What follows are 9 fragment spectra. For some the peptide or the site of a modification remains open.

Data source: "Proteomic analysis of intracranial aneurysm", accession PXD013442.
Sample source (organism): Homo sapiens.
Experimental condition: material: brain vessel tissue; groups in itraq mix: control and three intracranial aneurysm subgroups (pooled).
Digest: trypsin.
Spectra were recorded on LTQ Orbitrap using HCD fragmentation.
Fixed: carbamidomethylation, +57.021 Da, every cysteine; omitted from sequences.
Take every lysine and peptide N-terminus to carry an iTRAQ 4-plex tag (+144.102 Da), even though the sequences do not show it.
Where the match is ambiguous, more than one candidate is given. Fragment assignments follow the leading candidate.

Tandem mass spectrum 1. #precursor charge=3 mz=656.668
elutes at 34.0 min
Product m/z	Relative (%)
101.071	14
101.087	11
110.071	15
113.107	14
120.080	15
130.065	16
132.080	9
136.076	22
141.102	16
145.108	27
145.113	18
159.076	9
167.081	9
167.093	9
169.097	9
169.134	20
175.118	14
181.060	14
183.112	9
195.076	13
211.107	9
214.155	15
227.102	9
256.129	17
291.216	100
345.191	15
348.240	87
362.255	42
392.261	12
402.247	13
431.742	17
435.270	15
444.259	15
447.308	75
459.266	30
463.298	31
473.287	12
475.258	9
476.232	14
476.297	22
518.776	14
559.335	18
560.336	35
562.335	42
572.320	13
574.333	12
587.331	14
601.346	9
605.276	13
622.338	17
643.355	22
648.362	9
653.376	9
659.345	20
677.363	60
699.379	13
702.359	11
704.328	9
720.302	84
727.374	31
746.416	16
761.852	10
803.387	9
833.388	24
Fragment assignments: y1+ +R at 175.118, y6+ at 704.328, y7+ +V at 803.387, b3+ +GIE at 444.259, b4+ +Q at 572.320, b5+ +A at 643.355, y11-NH3++ at 605.276, b12-H2O++ at 659.345, imm. Q at 101.071, imm. H at 110.071
Putative IDs: {"GIEQAVQSHAVAEEEAR": "45%", "another sequence or form": "55%"}

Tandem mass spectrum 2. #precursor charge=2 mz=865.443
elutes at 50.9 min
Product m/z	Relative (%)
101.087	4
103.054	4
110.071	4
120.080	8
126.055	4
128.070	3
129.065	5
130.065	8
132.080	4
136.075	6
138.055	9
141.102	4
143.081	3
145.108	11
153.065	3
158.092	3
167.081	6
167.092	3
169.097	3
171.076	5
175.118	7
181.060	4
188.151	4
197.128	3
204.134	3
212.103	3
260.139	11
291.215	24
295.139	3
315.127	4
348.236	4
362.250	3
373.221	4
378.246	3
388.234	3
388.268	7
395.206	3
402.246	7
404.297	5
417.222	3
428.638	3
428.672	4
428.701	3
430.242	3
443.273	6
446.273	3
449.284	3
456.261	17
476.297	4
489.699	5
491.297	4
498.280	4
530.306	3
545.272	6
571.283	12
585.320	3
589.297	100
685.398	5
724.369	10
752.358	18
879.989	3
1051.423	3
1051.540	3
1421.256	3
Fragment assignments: no ion series assigned
Putative IDs: unidentified

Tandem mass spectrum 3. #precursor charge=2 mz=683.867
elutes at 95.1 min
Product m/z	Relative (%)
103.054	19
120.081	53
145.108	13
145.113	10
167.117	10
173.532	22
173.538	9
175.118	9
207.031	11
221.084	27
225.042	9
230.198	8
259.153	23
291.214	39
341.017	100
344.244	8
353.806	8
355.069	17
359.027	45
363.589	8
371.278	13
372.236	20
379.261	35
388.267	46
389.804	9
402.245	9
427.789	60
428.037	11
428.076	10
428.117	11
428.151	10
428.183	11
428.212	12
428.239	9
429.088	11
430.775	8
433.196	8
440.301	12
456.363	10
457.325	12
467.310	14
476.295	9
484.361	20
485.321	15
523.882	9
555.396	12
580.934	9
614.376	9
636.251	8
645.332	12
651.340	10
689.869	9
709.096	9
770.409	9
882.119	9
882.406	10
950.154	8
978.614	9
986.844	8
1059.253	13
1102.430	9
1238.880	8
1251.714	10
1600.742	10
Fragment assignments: y1+ +R at 175.118, y5+ at 651.340, y7+ +CA at 882.406, b1+ +N at 259.153, b2+ +L at 372.236, b3+ +I at 485.321, y7-NH3++ at 433.196, b3-H2O+ at 467.310, a2+ at 344.244, a3+ at 457.325, imm. F at 120.081, whole tag at 145.108
Putative IDs: {"NLICAFLTDR": "45%", "another sequence or form": "55%"}

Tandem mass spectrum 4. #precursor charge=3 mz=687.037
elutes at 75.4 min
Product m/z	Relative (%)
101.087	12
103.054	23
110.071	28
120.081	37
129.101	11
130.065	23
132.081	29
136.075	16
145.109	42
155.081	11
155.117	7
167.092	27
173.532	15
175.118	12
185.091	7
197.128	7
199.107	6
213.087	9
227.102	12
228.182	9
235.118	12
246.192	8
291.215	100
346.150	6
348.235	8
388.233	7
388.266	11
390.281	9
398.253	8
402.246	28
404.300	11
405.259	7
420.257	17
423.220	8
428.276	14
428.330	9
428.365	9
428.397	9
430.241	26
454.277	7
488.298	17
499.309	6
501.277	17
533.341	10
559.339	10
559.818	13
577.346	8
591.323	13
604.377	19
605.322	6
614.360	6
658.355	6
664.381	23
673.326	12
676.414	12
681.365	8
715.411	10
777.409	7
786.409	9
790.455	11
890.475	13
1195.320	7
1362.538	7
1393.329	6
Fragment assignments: y1+ +K at 291.215, y2+ +E at 420.257, y3+ +L at 533.341, y4+ +M at 664.381, y6+ +PE at 890.475, y12++ at 777.409, b2+ +FL at 405.259, b4+ +TA at 577.346, b5+ +V at 676.414, b6+ +N at 790.455, y2-H2O+ at 402.246, b3-H2O+ at 488.298, b4-H2O+ at 559.339, p-NH3+++ at 681.365, imm. H at 110.071, imm. F at 120.081, whole tag at 145.109
Putative IDs: {"FLTAVNLEHPEMLEK": "90%"}
PTMs: only the fixed ones | Molecular formula: C88[13C]6H151N21[15N]2O26S | From protein: Glutathione S-transferase kappa 1 (GSTK1, Q9Y2Q3) | Protein's organism: Homo sapiens

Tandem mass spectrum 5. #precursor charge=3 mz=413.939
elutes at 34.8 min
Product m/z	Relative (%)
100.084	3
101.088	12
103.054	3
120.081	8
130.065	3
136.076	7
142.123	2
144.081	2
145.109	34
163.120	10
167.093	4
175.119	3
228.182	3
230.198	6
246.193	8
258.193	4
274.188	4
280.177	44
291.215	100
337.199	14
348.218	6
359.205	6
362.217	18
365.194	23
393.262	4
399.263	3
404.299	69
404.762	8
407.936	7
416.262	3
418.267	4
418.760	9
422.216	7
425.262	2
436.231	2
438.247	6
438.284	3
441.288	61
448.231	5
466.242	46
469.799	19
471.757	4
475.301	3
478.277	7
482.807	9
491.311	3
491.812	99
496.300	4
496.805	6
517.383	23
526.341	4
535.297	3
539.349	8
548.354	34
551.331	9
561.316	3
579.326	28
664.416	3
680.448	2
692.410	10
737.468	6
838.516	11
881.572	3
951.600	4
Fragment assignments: no ion series assigned
Putative IDs: no confident match

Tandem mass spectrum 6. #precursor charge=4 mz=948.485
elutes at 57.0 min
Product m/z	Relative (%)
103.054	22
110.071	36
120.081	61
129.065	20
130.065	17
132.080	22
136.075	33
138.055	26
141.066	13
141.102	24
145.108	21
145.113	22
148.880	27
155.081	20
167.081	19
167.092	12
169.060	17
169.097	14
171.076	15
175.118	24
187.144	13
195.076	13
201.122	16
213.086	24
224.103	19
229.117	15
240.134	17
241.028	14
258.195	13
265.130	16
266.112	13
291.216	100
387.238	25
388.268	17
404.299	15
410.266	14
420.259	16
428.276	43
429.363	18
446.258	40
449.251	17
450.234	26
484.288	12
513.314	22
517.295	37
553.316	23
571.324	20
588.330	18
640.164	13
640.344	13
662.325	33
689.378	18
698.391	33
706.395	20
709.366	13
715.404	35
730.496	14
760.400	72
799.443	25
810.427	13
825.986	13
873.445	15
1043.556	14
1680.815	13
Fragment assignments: y1+ +K at 291.216, y2+ +H at 428.276, y4+ +TW at 715.404, y12++ at 760.400, b1+ +I at 258.195, b2+ +E at 387.238, b3+ +P at 484.288, b4+ +S at 571.324, b7+ +SSQ at 873.445, b9+ +VA at 1043.556, y2-H2O+ at 410.266, b4-H2O+ at 553.316, b5-H2O+ at 640.344, imm. H at 110.071
Putative IDs: {"IEPSSSQVAEGQTLDLNCVVPGQSHAQVTWHK": "90%"}
PTMs: only the fixed ones | Molecular formula: C158[13C]6H260N46[15N]2O53S | From protein: Basement membrane-specific heparan sulfate proteoglycan core protein (HSPG2, P98160) | Protein's organism: Homo sapiens

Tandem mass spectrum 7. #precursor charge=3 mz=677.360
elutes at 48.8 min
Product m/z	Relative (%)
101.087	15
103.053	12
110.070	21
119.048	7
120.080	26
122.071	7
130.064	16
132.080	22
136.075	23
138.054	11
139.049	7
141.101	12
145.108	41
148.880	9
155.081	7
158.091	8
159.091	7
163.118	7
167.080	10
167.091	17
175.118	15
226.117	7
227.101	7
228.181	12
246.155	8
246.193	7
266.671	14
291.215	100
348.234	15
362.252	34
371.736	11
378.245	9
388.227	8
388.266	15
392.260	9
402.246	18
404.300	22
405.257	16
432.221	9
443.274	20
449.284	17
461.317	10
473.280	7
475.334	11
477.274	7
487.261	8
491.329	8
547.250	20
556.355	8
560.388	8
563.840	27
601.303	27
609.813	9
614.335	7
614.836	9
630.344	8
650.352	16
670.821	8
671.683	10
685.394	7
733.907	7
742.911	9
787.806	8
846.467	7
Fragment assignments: y1+ +K at 291.215, y2+ +L at 404.300, y3+ +A at 475.334, y7++ at 563.840, b3+ +GTE at 432.221, b4+ +D at 547.250, y10-NH3++ at 733.907, p-NH3+++ at 671.683, imm. Y at 136.075, whole tag at 145.108
Putative IDs: {"GTEDELDKYSEALK": "85%", "another sequence or form": "15%"}
PTMs: only the fixed ones | Molecular formula: C80[13C]9H144N19[15N]3O31

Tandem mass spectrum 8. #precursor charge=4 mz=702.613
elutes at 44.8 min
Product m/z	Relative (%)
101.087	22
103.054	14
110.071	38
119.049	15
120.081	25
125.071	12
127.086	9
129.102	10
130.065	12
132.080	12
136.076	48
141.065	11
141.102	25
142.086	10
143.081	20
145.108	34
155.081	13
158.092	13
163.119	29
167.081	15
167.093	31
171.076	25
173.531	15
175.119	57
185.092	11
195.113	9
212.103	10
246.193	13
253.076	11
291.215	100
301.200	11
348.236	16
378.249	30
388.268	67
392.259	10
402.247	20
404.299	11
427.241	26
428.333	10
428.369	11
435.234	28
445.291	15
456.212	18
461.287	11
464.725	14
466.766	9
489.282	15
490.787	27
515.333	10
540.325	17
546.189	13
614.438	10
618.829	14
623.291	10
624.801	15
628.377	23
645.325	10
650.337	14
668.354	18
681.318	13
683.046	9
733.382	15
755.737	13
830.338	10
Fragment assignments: no ion series assigned
Putative IDs: no peptide assigned

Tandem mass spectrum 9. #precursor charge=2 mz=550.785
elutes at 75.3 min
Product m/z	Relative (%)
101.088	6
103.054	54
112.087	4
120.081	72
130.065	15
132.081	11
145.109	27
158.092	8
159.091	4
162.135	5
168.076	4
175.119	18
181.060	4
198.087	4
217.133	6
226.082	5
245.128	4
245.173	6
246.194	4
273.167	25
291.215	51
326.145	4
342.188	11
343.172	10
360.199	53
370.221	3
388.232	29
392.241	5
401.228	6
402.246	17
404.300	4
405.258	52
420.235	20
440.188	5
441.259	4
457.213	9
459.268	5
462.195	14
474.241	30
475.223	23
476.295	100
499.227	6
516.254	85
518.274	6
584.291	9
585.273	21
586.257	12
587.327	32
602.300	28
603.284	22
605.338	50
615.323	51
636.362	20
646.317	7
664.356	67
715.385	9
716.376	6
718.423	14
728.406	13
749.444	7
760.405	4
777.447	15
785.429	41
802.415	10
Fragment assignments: no ion series assigned
Putative IDs: no reliable match